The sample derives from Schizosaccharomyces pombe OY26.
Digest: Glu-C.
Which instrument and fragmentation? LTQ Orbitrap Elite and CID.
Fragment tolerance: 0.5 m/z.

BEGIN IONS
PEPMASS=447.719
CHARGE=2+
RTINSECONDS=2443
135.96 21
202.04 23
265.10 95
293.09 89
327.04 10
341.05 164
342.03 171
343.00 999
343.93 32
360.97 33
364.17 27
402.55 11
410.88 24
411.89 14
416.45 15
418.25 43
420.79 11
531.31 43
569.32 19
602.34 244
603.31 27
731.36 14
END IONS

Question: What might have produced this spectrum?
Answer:
1) YEAIRNE - very likely, 95%

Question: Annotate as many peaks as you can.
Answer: 265.10 is a2+, 293.09 is b2+, 364.17 is b3+, 418.25 is y3+, 531.31 is y4+, 602.34 is y5+, 603.31 is y5+ isotope

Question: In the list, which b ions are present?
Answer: b2 and b3.

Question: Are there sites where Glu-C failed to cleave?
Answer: 1, on the C-terminal side of E2.